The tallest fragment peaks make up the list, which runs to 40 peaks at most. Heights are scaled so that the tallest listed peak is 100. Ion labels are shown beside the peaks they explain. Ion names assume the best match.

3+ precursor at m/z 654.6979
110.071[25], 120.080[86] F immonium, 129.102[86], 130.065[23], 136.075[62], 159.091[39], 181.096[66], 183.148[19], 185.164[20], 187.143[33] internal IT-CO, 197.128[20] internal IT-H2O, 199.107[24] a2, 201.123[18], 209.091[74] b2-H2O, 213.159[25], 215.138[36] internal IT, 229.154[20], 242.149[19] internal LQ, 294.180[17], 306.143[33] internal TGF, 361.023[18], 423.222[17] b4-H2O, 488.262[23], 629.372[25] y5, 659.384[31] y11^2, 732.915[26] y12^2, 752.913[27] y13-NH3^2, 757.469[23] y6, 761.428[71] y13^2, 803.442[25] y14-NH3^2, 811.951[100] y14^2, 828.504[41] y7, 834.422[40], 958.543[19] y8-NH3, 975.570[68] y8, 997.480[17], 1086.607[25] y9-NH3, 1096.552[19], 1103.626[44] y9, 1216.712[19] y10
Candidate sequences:
- EPITGFTLQFAKRLQVN (99%)
Chemical formula: C90H144N24O25; Calculated monoisotopic mass: 1961.0734 Da; Precursor error: -0.8 ppm; Bonds covered: 10 of 16; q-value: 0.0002; Source protein: Platelet glycoprotein 4 (CD36, P16671); Taxon: Homo sapiens; Precursor neutral mass: 1961.072 Da; Order not shown by the fragments: E1-I3, R13-N17

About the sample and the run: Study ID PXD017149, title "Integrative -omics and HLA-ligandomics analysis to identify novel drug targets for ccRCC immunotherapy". This one is from Homo sapiens. Take into account that no protease digestion was applied to these peptides. Spectra were acquired by HCD fragmentation; the instrument was LTQ Orbitrap.